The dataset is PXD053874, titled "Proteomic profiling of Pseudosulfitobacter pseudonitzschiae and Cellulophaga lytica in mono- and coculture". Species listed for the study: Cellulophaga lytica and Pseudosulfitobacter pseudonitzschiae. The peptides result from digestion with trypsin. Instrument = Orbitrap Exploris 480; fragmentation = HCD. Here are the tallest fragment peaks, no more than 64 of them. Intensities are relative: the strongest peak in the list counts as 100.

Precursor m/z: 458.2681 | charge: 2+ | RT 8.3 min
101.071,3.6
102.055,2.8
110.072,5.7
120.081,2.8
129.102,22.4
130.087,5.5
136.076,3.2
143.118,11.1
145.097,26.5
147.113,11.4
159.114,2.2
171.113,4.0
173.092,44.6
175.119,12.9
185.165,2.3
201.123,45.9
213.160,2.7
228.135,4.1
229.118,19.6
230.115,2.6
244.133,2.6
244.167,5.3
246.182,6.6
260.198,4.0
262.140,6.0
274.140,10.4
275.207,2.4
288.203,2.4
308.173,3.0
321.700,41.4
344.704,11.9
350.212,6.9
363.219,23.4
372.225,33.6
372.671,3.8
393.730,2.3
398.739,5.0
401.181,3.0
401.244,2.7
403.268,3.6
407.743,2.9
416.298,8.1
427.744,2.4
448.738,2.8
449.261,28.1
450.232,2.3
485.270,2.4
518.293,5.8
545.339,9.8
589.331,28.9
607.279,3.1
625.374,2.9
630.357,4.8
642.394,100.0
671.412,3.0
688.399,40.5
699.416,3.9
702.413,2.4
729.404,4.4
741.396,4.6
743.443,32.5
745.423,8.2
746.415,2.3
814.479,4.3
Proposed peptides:
* TATPEKLR	99%
Elemental formula: C39H70N12O13 | Calculated mass: 914.5185 Da | Matched intensity: 54% | Bond coverage: 7 of 7 | Organism: Cellulophaga lytica | Measured neutral mass: 914.522 Da
Peak assignments: 102.055 -> imm(E) | 145.097 -> a2+ | 173.092 -> b2+ | 175.119 -> y1+ | 274.140 -> b3+ | 288.203 -> y2+ | 321.700 -> y5++ | 363.219 -> y6-H2O++ | 372.225 -> y6++ | 398.739 -> y7-H2O++ | 407.743 -> y7++ | 416.298 -> y3+ | 449.261 -> precursor-H2O++ | 545.339 -> y4+ | 642.394 -> y5+ | 743.443 -> y6+ | 814.479 -> y7+
Likely co-fragmented peptide: DIVADKAGK (2+, m/z 458.76): 147.113 -> y1+ | 229.118 -> b2+ | 403.268 -> y4+ | 518.293 -> y5+ | 589.331 -> y6+ | 688.399 -> y7+